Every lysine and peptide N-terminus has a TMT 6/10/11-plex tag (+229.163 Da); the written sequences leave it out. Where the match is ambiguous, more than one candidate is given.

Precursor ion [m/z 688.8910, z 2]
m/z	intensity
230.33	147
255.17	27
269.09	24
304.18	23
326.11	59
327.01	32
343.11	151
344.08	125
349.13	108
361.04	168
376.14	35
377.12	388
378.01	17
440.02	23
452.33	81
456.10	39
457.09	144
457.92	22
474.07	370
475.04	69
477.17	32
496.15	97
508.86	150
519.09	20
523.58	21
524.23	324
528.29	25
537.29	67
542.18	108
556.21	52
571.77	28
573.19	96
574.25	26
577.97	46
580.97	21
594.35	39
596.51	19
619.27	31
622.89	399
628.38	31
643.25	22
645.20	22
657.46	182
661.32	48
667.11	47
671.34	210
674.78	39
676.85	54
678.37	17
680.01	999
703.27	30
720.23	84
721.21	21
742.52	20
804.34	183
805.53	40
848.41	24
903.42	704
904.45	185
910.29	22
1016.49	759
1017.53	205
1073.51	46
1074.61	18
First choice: LSNIFVIGNGN (possible); or ISNIFVIGNGN (possible)
Assigned peaks, taking the likeliest candidate:
| m/z | ion |
|---|---|
| 361.04 | y4 |
| 474.07 | y5 |
| 573.19 | y6 |
| 720.23 | y7 |
| 343.11 | b1 |
| 657.46 | b4 |
| 804.34 | b5 |
| 903.42 | b6 |
| 1016.49 | b7 |
| 1073.51 | b8 |
| 456.10 | y5-H2O |
| 457.09 | y5-NH3 |
| 556.21 | y6-NH3 |
| 703.27 | y7-NH3 |
| 680.01 | precursor-H2O²⁺ |
| 457.92 | y5-NH3+i |
| 475.04 | y5+i |
| 574.25 | y6+i |
| 721.21 | y7+i |
| 805.53 | b5+i |
| 904.45 | b6+i |
| 1017.53 | b7+i |
| 1074.61 | b8+i |

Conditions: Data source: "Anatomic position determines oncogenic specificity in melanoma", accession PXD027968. Source species: Homo sapiens. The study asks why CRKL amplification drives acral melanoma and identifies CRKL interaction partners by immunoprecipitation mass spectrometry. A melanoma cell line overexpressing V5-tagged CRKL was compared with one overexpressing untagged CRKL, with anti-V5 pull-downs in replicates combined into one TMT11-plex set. Sample details: strain: WM3918; material: melanoma cells; genotype: CRKL overexpression; extract: anti-V5 immunoprecipitation; multiplexed groups: V5-tagged CRKL bait (6 replicates) and untagged CRKL control (5 replicates). The sample was digested using trypsin. Precursors were fragmented using CID; instrument: Orbitrap Fusion Lumos. Expect fragment mass errors of up to 0.5 m/z.